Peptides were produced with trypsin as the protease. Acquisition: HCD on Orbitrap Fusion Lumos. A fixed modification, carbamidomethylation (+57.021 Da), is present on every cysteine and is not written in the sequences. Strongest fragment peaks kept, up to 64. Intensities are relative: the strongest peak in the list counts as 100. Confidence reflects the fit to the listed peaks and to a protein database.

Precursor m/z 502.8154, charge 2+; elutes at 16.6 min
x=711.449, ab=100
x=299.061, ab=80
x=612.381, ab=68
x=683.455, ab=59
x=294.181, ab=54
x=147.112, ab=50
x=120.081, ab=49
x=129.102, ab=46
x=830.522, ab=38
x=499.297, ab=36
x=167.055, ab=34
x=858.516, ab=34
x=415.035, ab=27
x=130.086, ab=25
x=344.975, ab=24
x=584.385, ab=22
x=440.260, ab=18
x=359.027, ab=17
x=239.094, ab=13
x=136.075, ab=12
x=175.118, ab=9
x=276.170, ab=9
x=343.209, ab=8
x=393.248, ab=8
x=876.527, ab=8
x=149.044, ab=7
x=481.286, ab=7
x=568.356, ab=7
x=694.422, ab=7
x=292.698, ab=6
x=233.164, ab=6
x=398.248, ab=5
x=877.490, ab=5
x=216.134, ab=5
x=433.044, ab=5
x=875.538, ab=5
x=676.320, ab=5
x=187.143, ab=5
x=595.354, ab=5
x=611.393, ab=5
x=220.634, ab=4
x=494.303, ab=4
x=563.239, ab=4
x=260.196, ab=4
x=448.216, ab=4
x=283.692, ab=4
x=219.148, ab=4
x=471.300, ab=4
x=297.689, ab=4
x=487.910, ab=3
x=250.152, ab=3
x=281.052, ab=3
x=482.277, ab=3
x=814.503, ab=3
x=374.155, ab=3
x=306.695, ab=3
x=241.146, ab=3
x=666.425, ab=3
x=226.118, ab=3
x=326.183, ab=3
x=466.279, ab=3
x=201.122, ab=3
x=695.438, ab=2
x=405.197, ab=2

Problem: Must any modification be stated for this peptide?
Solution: Modifications to report: none.

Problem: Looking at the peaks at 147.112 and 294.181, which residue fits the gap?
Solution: Delta = 147.069; match: phenylalanine (F) (residue mass 147.068).

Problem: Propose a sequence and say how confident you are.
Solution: RLQTIVFK [0.99]

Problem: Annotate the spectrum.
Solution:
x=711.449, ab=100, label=b6
x=299.061, ab=80, label=?
x=612.381, ab=68, label=b5
x=683.455, ab=59, label=a6
x=294.181, ab=54, label=y2
x=147.112, ab=50, label=y1
x=120.081, ab=49, label=immonium F
x=129.102, ab=46, label=y1-H2O
x=830.522, ab=38, label=a7
x=499.297, ab=36, label=b4
x=167.055, ab=34, label=?
x=858.516, ab=34, label=b7
x=415.035, ab=27, label=?
x=130.086, ab=25, label=y1-NH3
x=344.975, ab=24, label=?
x=584.385, ab=22, label=a5
x=440.260, ab=18, label=?
x=359.027, ab=17, label=?
x=239.094, ab=13, label=?
x=136.075, ab=12, label=?
x=175.118, ab=9, label=?
x=276.170, ab=9, label=y2-H2O
x=343.209, ab=8, label=?
x=393.248, ab=8, label=y3
x=876.527, ab=8, label=?
x=149.044, ab=7, label=?
x=481.286, ab=7, label=b4-H2O
x=568.356, ab=7, label=?
x=694.422, ab=7, label=b6-NH3
x=292.698, ab=6, label=?
x=233.164, ab=6, label=?
x=398.248, ab=5, label=b3
x=877.490, ab=5, label=?
x=216.134, ab=5, label=?
x=433.044, ab=5, label=?
x=875.538, ab=5, label=?
x=676.320, ab=5, label=?
x=187.143, ab=5, label=?
x=595.354, ab=5, label=b5-NH3
x=611.393, ab=5, label=?
x=220.634, ab=4, label=?
x=494.303, ab=4, label=precursor-NH3^2
x=563.239, ab=4, label=?
x=260.196, ab=4, label=?
x=448.216, ab=4, label=?
x=283.692, ab=4, label=?
x=219.148, ab=4, label=?
x=471.300, ab=4, label=a4
x=297.689, ab=4, label=b5-H2O^2
x=487.910, ab=3, label=?
x=250.152, ab=3, label=b4^2
x=281.052, ab=3, label=?
x=482.277, ab=3, label=?
x=814.503, ab=3, label=?
x=374.155, ab=3, label=?
x=306.695, ab=3, label=b5^2
x=241.146, ab=3, label=b4-H2O^2
x=666.425, ab=3, label=?
x=226.118, ab=3, label=?
x=326.183, ab=3, label=?
x=466.279, ab=3, label=?
x=201.122, ab=3, label=?
x=695.438, ab=2, label=?
x=405.197, ab=2, label=?

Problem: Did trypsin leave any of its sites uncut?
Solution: Yes, 1: after R1.

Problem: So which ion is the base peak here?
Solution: m/z 711.449 is b6: the first 6 residues (RLQTIV), charge 1+.